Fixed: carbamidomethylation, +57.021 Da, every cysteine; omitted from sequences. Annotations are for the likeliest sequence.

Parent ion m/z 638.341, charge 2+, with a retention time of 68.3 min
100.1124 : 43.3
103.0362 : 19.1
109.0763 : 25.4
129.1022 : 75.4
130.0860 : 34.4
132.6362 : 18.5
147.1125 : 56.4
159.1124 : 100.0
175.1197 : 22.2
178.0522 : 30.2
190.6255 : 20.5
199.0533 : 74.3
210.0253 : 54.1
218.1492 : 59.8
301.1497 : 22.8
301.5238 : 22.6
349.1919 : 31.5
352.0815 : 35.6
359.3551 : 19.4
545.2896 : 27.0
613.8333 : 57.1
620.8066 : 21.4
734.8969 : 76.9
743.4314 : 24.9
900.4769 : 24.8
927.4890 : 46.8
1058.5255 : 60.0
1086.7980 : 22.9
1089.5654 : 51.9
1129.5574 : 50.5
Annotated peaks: y1 at 147.1125 | y2 at 218.1492 | y3 at 349.1919 | y9 at 1089.5654 | y9^2 at 545.2896 | b3 at 301.1497 | b8 at 927.4890 | b9 at 1058.5255 | b10 at 1129.5574 | y1-H2O at 129.1022 | y1-NH3 at 130.0860 | a2 at 159.1124
Candidates, best first:
  SVNEVREIMAK (near certain, 99%)
Chemical formula: C53H94N16O18S | Share of listed intensity explained: 50% | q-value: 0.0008

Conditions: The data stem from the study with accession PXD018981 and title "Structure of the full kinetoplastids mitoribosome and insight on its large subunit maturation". The study's record names Leishmania tarentolae and Trypanosoma cruzi cruzi. For digestion, trypsin was used. Measured on Q Exactive.